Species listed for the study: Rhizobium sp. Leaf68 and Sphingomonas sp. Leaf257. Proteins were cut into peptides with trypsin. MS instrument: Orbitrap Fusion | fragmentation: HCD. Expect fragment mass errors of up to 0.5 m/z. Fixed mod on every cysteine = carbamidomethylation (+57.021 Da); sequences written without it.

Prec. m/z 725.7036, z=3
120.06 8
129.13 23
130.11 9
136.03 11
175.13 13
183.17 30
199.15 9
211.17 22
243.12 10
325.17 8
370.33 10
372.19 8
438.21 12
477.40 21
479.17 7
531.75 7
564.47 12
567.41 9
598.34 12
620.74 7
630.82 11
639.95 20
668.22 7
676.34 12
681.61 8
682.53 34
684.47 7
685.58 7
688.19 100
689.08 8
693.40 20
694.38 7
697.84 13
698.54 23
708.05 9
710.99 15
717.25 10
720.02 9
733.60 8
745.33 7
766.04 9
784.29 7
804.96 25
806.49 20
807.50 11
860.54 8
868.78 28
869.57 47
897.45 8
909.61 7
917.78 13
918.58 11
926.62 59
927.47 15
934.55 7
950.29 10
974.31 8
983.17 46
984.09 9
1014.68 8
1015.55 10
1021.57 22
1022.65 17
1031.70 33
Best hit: IPLNESQDEKSQIEEFIR (0.99)
Modified residues: none
Elemental formula: C94H151N25O34
Theoretical neutral mass: 2174.0855 Da
Error: +1.6 ppm
Intensity explained: 57%
Bond coverage: 13 of 17
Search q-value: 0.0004
Interpreted peaks: [(688.19, "y17^3"), (926.62, "y15^2"), (869.57, "y14^2"), (983.17, "y16^2"), (1031.70, "y17^2"), (183.17, "a2"), (804.96, "y13^2"), (211.17, "b2"), (1021.57, "y8"), (806.49, "y6"), (693.40, "y5"), (639.95, "y10^2"), (1022.65, "y8 isotope"), (697.84, "y11^2"), (175.13, "y1"), (564.47, "y4"), (438.21, "b4"), (676.34, "y5-NH3 or b12-H2O^2"), (807.50, "y6 isotope"), (567.41, "b5"), (720.02, "p-H2O^3"), (897.45, "b8"), (120.06, "imm F"), (694.38, "y5 isotope"), (934.55, "y7")]